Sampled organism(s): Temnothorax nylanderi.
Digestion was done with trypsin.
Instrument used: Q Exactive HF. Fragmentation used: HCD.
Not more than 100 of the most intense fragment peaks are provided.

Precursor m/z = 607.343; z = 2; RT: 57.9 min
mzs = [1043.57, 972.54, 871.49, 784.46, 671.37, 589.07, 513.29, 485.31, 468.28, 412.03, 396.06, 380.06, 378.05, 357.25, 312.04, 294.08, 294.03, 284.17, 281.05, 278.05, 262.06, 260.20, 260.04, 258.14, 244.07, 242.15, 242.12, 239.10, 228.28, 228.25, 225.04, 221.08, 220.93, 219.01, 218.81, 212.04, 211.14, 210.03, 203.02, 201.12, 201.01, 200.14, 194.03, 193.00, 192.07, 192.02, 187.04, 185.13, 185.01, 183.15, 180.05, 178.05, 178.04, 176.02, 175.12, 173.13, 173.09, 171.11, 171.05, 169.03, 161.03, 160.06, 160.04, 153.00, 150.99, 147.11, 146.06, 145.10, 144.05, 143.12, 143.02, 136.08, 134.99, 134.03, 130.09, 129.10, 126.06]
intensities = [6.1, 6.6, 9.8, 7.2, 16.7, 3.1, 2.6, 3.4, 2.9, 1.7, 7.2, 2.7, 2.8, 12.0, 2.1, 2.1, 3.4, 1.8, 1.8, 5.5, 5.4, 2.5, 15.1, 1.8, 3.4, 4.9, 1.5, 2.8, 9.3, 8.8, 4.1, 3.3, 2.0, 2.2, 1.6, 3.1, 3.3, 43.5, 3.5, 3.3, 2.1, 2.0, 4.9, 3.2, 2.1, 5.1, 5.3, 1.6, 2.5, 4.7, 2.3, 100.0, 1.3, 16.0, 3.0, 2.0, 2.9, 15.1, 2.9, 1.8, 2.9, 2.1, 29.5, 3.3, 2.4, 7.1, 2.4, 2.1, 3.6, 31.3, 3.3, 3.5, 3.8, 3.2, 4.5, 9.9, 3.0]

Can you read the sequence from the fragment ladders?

Given a precursor m/z of 607.343 and a charge of 2+, the neutral mass equals 1212.671 Da.

The y-ion series, read from the C-terminus, with a start of 19.018 (water plus a proton):
y1 147.11: +128.09 = K
y2 260.20: +113.09 = L/I
y3 357.25: +97.05 = P
y4 485.31: +128.06 = Q
y ion 671.37: +186.06 = possibly W, or A + D, or E + G (order not shown)
y ion 784.46: +113.09 = L/I
y ion 871.49: +87.03 = S
y ion 972.54: +101.05 = T
y ion 1043.57: +71.03 = A
From the last y ion to the whole peptide (MH+): 170.11 = possibly A + V, or G + L/I (order not shown)

b ions: N-terminus first, starting mass one proton (1.007):
b2 171.11: +170.10 = possibly A + V, or G + L/I (order not shown)
b3 242.15: +71.04 = A

Together the steps give {170.10}ATSL{186.06}QPLK, with each open stretch written as its mass. I and L are not distinguished.

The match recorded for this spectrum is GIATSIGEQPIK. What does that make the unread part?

GI weighs 170.106, for the gap of 170.10.
GE weighs 186.064, for the gap of 186.06.
Total: 1212.671 Da calculated, 1212.671 Da from the precursor.

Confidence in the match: firm, 99%
Fragment annotation:
y1 147.11
y2 260.20
y3 357.25
y4 485.31
y6 671.37
y7 784.46
y8 871.49
y9 972.54
y10 1043.57
b2 171.11
b3 242.15
y1-H2O 129.10
y1-NH3 130.09
y4-NH3 468.28
y10-H2O++ 513.29
a2 143.12
int SIG 258.14